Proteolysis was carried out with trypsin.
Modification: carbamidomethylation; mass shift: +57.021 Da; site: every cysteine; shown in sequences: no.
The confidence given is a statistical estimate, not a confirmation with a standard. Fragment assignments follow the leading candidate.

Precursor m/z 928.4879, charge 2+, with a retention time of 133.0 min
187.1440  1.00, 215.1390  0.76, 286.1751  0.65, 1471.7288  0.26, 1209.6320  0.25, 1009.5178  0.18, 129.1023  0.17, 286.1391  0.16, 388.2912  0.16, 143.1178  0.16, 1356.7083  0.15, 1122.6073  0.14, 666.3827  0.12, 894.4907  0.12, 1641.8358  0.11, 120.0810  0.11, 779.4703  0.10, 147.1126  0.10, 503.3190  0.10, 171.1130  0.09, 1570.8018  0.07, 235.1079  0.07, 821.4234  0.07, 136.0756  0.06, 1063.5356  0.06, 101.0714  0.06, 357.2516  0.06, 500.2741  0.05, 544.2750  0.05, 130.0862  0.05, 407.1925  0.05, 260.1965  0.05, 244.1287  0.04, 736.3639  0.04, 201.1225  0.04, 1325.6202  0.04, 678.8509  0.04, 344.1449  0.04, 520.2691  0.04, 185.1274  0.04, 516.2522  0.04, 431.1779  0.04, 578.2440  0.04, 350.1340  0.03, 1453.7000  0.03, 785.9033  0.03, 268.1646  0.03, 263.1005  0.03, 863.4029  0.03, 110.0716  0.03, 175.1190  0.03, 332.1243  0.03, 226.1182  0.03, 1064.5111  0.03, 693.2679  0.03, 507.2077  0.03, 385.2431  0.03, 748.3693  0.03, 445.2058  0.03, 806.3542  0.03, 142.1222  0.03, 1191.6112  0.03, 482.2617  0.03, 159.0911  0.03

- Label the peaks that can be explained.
  y1 +K (147.11); y2 +I (260.20); y3 +K (388.29); y4 +D (503.32); y5 +Y (666.38); y6 +I (779.47); y7 +D (894.49); y8 +D (1009.52); y9 +L (1122.61); y10 +S (1209.63); y11 +F (1356.71); y11^2+ (678.85); y12 +D (1471.73); y12^2+ (736.36); y13 +V (1570.80); y13^2+ (785.90); y14 +A (1641.84); y14^2+ (821.42); b2 +TI (215.14); b3 +A (286.18); b4 +V (385.24); b5 +D (500.27); y1-18 (129.10); y1-17 (130.09); y10-18 (1191.61); y12-18 (1453.70); b3-18 (268.16); b5-18 (482.26); a2 (187.14); a4 (357.25); internal AV-28 (143.12); internal AV (171.11); internal IA (185.13); internal SL (201.12); internal FS (235.11); internal DK (244.13); internal DF (263.10); internal AVD (286.14); internal DFS-18 (332.12); internal LDD (344.14); internal DFS (350.13); internal YDK (407.19); internal SLDD (431.18); internal DDIY (507.21); imm(F) (120.08); imm(Y) (136.08)

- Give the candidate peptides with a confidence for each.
  TIAVDFSLDDIYDKIK (prob. 0.99)

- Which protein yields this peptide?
  Very-long-chain 3-oxoacyl-CoA reductase (Hsd17b12, O70503), residues 104 to 119.

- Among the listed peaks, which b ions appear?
  b2, b3, b4 and b5.

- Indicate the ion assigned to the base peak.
  You are looking at a2 at m/z 187.1440, which corresponds to the first 2 residues (TI), charge 1+, minus CO.